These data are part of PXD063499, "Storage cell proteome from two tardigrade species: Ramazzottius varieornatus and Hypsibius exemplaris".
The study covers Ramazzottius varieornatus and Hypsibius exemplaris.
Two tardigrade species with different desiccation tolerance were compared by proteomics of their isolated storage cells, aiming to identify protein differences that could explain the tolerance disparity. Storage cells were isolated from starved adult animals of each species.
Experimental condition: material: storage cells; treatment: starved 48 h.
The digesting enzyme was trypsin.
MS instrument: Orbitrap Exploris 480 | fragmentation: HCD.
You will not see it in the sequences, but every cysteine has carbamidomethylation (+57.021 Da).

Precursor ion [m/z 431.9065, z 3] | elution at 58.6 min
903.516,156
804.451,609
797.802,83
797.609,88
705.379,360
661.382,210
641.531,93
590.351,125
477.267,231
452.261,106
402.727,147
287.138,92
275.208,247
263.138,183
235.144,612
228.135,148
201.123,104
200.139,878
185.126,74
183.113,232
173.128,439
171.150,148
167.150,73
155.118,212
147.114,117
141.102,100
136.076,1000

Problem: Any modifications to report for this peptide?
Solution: None.

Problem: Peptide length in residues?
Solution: 11 residues long.

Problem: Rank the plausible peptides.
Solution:
#1 NIYVVDLSDKK - almost certain

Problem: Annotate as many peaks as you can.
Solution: 136.08: Y immonium, 147.11: y1+, 173.13: internal-LS-CO, 183.11: internal-LS-H2O, 200.14: a2+, 201.12: internal-LS, 228.14: b2+, 235.14: internal-YV-CO, 263.14: internal-YV, 275.21: y2+, 402.73: y7++, 452.26: y8++, 477.27: y4+, 590.35: y5+, 705.38: y6+, 804.45: y7+, 903.52: y8+

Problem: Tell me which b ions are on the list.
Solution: b2.

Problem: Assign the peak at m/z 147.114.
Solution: What appears at m/z 147.114 is y1+, namely the last residue (K), charge 1+.